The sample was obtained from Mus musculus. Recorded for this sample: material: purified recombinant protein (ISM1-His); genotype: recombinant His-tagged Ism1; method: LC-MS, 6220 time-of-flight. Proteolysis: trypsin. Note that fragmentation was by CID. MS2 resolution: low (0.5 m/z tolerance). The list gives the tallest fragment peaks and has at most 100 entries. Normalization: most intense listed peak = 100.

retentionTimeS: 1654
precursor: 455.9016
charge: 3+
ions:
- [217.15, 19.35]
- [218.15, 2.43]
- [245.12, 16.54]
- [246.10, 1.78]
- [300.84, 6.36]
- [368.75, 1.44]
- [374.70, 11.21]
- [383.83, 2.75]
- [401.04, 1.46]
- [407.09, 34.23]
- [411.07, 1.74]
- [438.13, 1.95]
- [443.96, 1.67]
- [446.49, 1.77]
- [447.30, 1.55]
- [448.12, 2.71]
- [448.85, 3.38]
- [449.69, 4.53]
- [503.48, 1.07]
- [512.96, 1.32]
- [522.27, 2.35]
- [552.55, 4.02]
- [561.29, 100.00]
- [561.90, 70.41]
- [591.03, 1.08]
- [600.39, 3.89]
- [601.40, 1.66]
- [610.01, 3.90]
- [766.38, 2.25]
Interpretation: FPPETGHPSLQR
Match probability: 99%
PTMs: none
Elemental formula: C61H92N18O18
Monoisotopic mass: 1364.6837 Da
Intensity explained: 66%
From protein: Isthmin-1 (Ism1, A2ATD1)
Residues: 76-87
Taxon: Mus musculus
Measured neutral mass: 1364.683 Da
Order taken from the database: P3-E4, T5-H7, P8-R12
Assignments: {"561.29": "y10++", "407.09": "y11+++", "217.15": "a2", "245.12": "b2", "374.70": "y10+++ or b7-H2O++", "300.84": "y5++", "610.01": "y11++", "600.39": "y5", "383.83": "b7++", "448.12": "y8++", "766.38": "b7", "601.40": "y5 M+1"}